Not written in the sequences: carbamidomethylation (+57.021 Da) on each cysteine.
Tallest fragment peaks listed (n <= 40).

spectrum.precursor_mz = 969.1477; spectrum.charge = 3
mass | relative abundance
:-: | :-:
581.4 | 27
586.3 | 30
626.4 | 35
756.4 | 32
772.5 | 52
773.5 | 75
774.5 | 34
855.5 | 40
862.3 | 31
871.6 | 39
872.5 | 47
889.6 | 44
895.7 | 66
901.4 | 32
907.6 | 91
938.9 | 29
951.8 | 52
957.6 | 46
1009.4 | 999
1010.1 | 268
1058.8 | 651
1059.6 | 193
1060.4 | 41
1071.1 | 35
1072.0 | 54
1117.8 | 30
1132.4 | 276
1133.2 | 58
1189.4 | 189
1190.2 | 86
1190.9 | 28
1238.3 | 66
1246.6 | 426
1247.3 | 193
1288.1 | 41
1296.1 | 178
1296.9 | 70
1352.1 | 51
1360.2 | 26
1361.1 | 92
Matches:
1. SVEVNNFVPEYLTFDAEKLEGTFTR (probable, 90%)
Mods: none
Theoretical neutral mass: 2904.4182 Da
Mass error: +1.1 ppm
Matched intensity: 59%
Backbone bonds with an ion: 8 of 24
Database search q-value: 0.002
Protein's organism: Bacillus subtilis
Observed mass: 2904.421 Da
Labelled peaks: {"581.4": "y5", "1009.4": "y17²⁺", "1058.8": "y18²⁺", "1132.4": "y19²⁺", "1189.4": "y20²⁺", "1246.6": "y21²⁺", "1296.1": "y22²⁺", "1360.2": "y23²⁺", "907.6": "y23³⁺"}

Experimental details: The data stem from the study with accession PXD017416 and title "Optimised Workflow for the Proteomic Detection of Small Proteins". The sample is from Bacillus subtilis subsp. subtilis str. 168. The sample: strain: 168 trp+; material: cells (intracellular proteins); extract: Arg-C digest; method: LTQ Orbitrap Elite, CID. Fragment ions were generated by CID. MS2 resolution: low (0.5 m/z tolerance).